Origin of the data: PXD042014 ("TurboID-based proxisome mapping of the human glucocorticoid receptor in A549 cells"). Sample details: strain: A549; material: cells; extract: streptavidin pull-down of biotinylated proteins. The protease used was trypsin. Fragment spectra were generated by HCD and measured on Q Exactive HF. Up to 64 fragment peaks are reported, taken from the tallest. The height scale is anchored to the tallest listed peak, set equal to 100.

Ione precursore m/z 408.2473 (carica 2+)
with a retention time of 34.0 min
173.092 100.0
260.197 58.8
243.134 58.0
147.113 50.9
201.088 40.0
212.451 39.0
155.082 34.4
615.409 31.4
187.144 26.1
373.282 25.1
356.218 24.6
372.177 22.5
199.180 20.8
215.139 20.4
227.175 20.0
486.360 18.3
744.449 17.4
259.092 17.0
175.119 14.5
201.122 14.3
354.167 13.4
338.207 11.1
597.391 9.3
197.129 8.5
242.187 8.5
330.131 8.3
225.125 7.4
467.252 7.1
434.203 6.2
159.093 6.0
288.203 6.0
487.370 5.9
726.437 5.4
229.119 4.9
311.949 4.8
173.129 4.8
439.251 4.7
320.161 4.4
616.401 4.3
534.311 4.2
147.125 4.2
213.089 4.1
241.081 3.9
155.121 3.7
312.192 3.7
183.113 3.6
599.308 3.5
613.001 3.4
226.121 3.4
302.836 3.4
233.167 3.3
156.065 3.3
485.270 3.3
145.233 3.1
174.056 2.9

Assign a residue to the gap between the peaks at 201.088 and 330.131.
Measured gap 129.043 versus residue mass 129.043: a match to glutamate (E).

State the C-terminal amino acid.
Lysine (K).

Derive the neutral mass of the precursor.
Neutral mass: 814.480 Da; formula: (m/z − 1.00728) × 2.

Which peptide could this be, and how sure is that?
1. AEELLLK (high)
2. AEELILK (very low)
3. AEEILIK (very low)
I/L variants: identical fragment masses.

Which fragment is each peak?
173.092 = a(2); 260.197 = y(2); 243.134 = internal EL; 147.113 = y(1); 201.088 = b(2); 615.409 = y(5); 373.282 = y(3); 356.218 = internal ELL; 372.177 = internal EEL; 199.180 = internal LL-CO; 215.139 = internal EL-CO; 227.175 = internal LL; 486.360 = y(4); 744.449 = y(6); 259.092 = internal EE; 354.167 = internal EEL-H2O; 338.207 = internal ELL-H2O; 597.391 = y(5)-H2O; 242.187 = y(2)-H2O; 330.131 = b(3); 225.125 = internal EL-H2O; 726.437 = y(6)-H2O; 241.081 = internal EE-H2O

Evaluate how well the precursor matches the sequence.
Referenced to the computed m/z of 408.2473, the error is 0.0 ppm.

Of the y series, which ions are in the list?
y1, y2, y3, y4, y5 and y6.